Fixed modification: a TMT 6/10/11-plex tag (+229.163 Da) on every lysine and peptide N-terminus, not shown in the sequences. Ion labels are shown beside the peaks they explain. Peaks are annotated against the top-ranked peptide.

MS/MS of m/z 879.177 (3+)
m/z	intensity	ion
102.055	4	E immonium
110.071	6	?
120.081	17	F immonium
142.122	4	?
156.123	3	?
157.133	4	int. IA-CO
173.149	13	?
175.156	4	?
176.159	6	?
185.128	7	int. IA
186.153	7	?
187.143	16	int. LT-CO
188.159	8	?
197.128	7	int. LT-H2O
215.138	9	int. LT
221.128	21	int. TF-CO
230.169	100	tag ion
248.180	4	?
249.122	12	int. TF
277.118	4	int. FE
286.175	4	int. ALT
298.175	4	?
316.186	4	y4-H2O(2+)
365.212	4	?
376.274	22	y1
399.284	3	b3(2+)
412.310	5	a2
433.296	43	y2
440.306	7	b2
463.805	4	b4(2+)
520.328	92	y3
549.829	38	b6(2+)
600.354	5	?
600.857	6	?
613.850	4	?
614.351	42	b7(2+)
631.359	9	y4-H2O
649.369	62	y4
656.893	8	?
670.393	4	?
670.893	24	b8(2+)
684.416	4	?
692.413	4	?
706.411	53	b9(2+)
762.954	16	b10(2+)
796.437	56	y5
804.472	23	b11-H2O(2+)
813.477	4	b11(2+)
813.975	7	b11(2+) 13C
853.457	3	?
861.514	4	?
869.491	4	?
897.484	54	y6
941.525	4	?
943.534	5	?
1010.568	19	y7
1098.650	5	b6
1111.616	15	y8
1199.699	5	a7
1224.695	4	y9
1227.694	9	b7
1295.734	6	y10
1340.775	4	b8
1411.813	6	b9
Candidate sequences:
1. PLKEGDEIALTLTFESGK: 0.99
Modifications: only the fixed ones | Chemical formula: C111[13C]12H202N23[15N]3O36 | Theoretical neutral mass: 2634.5089 Da | Explained intensity: 88% | Source protein: Copper chaperone PCu(A)C (D1114_16400, A0AAX1UHT2) | Measured neutral mass: 2634.509 Da | Residues whose order the peaks leave open: P1-L2, G5-D6

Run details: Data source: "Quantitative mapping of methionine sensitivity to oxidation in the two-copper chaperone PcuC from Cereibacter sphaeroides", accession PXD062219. The sample comes from Cereibacter sphaeroides. Recorded for this sample: material: purified recombinant protein (PcuC). Protease: trypsin. MS/MS acquired on Q Exactive.